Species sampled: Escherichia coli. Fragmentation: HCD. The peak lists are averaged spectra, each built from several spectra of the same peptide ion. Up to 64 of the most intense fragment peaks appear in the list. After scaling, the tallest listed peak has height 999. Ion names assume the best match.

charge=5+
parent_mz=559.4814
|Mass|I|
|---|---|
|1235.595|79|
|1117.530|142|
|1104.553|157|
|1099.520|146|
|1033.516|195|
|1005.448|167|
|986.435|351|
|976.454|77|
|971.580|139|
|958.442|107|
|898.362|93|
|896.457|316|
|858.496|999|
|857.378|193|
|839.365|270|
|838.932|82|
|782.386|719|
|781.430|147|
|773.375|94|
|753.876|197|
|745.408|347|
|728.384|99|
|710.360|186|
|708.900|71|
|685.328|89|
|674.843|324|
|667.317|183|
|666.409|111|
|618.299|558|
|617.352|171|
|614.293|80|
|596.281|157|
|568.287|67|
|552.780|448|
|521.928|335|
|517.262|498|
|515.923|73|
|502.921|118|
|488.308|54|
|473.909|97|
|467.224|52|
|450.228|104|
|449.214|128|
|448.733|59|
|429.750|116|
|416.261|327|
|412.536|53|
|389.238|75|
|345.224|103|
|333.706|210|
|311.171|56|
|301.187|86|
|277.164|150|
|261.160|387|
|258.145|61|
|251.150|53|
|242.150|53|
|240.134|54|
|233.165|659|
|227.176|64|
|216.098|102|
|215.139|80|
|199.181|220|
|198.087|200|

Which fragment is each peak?
y3 = 345.224, y4 = 416.261, y5(2+) = 277.164, y6 = 666.409, y6(2+) = 333.706, y7 = 781.430, y8 = 896.457, y8(2+) = 448.733, y9 = 1033.516, y9(2+) = 517.262, y10 = 1104.553, y10(2+) = 552.780, y11 = 1235.595, y11(2+) = 618.299, y11(3+) = 412.536, y12(2+) = 674.843, y12(3+) = 450.228, y13(2+) = 710.360, y13(3+) = 473.909, y14(2+) = 753.876, y14(3+) = 502.921, y15(2+) = 782.386, y15(3+) = 521.928, y16(2+) = 838.932, b4 = 467.224, b5 = 614.293, b6 = 685.328, b8 = 857.378, b10 = 1117.530, y15-H2O(2+) = 773.375, b4-H2O = 449.214, b5-H2O = 596.281, b6-H2O = 667.317, b8-H2O = 839.365, b9-H2O = 986.435, b10-H2O = 1099.520, a2 = 215.139, internal GSA-H2O = 198.087, internal LI-CO = 199.181, internal GSA = 216.098, internal LI = 227.176, internal FL-CO = 233.165, internal IGS-H2O = 240.134, internal AAV = 242.150, internal LH = 251.150, internal IGS = 258.145, internal FL = 261.160

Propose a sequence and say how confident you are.
ELSHFAN[Deamidated]GFLIGSALMAHDDLHAAVR
P(correct): 99%
Could also be: none in contention

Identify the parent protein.
Tryptophan biosynthesis protein TrpCF (trpC, P00909), residues 226 to 251.

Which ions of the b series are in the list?
b4, b5, b6, b8 and b10.